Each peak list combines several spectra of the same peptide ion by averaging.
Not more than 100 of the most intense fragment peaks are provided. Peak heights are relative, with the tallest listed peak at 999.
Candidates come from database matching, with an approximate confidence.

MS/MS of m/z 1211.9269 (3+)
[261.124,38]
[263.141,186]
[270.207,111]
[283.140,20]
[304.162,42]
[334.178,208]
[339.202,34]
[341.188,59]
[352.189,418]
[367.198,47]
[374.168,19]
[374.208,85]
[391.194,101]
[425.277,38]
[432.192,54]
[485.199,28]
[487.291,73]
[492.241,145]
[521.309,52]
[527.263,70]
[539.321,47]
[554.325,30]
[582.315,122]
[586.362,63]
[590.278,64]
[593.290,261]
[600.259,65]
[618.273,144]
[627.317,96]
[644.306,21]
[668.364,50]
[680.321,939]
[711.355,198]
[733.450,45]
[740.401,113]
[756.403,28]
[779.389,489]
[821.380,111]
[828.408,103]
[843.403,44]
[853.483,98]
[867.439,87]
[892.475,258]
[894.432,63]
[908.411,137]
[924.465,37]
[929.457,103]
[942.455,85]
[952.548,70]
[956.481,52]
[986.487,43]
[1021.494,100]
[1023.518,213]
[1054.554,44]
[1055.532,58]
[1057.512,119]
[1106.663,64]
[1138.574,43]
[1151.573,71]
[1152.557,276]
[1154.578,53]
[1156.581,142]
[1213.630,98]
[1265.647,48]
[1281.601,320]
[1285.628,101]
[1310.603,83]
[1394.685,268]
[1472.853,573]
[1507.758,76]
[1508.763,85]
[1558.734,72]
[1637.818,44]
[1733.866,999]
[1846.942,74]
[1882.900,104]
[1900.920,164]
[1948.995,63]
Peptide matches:
- TLGC[Carbamidomethyl]WPLTGAVESN[Deamidated]AQTLPEIIEEMLVSTTSER [99%]
PTMs: carbamidomethylation on C4 and deamidation on N14; Formula: C156H253N39O56S2; Calculated monoisotopic mass: 3632.7590 Da; Explained intensity: 62%; Backbone bonds with an ion: 23 of 32; Protein match: Sulfate adenylyltransferase subunit 2 (cysD, P21156); Species: Escherichia coli; Order not fixed by the main ion series: T1-C4, P6-L7, S13-A15, Q16-T17, P19-E20, E32-R33
Peak assignments: 304.162 y2 | 374.168 y3-NH3 | 391.194 y3 | 432.192 b4 | 492.241 y4 | 539.321 int. PLTGAV | 582.315 int. PEIIE | 590.278 a5 | 593.290 y5 | 600.259 b5-H2O | 618.273 b5 | 680.321 y6 | 711.355 int. PEIIEE | 779.389 y7 | 828.408 b7 | 867.439 y15^2+ | 892.475 y8 | 929.457 b8 | 986.487 b9 | 1023.518 y9 | 1057.512 b10 | 1138.574 b11-H2O | 1152.557 y10 | 1156.581 b11 | 1281.601 y11 | 1285.628 b12 | 1394.685 y12 | 1507.758 y13 | 1508.763 y28^2+ | 1558.734 b15 | 1733.866 y15 | 1846.942 y16 | 1882.900 b18-H2O | 1900.920 b18

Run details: The sample was taken from Escherichia coli. Peptide fragmentation: HCD.